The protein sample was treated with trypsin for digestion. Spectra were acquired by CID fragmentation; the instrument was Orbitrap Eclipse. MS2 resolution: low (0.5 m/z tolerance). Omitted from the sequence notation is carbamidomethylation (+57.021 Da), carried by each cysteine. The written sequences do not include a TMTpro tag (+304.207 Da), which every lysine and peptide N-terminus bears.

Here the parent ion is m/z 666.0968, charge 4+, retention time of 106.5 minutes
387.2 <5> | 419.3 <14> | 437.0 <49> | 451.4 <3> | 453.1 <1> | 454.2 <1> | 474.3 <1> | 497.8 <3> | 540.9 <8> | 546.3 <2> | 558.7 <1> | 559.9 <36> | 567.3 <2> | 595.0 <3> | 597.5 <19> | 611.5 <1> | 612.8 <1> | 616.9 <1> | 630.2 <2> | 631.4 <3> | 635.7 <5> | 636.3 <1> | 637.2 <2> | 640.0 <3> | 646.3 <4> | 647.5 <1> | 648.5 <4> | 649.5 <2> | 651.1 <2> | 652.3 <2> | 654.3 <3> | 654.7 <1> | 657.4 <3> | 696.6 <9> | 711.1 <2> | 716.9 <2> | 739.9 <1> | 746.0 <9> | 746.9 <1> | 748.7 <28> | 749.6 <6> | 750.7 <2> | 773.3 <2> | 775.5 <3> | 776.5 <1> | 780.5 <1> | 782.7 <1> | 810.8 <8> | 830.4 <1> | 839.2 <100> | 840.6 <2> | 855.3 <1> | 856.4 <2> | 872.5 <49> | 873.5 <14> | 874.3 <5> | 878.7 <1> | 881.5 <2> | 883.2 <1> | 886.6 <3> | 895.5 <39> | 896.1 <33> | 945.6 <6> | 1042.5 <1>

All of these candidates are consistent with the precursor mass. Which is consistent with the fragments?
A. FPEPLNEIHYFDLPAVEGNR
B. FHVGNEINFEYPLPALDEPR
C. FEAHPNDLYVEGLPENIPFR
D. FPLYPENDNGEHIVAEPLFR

Answer: C

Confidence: firm
Fragment matches:
- y3, 419.3
- y7++, 437.0
- y5, 646.3
- y5 13C, 647.5
- b9++, 696.6
- b10++, 746.0
- y6, 775.5
- y6 13C, 776.5
- b12++, 839.2
- y7, 872.5
- y7 13C, 873.5
- b13++, 895.5